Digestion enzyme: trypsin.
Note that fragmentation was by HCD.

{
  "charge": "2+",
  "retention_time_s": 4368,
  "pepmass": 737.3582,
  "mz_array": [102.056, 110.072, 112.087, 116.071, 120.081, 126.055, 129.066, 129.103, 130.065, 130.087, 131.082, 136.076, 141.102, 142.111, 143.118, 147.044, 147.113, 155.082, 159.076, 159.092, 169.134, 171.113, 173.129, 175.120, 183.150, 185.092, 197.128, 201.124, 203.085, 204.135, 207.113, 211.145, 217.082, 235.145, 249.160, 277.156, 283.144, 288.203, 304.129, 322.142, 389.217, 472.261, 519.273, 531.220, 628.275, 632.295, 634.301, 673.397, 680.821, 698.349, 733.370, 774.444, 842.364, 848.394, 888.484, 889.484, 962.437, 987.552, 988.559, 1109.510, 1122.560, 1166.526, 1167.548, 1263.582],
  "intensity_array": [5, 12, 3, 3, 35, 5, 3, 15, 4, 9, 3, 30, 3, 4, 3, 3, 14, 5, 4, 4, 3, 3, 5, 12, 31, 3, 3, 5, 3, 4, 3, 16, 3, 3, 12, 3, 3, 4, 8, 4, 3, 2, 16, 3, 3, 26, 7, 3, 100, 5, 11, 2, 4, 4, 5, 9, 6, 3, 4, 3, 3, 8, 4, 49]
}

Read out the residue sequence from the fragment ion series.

Precursor record: m/z 737.3582 | charge 2+ | neutral mass 1472.702 Da.

y ladder as read from the C-terminus, with water plus a proton (19.018) as the base:
y1 175.120: +156.102 = R
y 519.273: +344.153 = residues not identified by this step
y 634.301: +115.028 = D
y 733.370: +99.069 = V
y 848.394: +115.024 = D
y 962.437: +114.043 = N
y 1109.510: +147.073 = F
y 1166.526: +57.016 = G
y 1263.582: +97.056 = P
MH+ - last y ion: 210.13 = possibly L/I + P (order not shown)

These singly charged ions give only part of the sequence: [210.13 Da]PGFNDVD[344.153 Da]R.

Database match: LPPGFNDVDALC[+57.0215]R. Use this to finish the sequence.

Gap 210.13 -> LP (210.137)
Gap 344.153 -> ALC[+57.0215] (344.152)
Peptide mass: 1472.708 Da (calculated).

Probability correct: 99%
Identified fragments: 175.120 y1; 519.273 y4; 634.301 y5; 733.370 y6; 848.394 y7; 962.437 y8; 1109.510 y9; 1166.526 y10; 1263.582 y11; 632.295 y11^2; 680.821 y12^2; 211.145 b2; 1122.560 b11-17; 183.150 a2; 155.082 PG internal; 531.220 PGFND internal; 628.275 PPGFND internal; 112.087 Imm-R-17; 120.081 Imm-F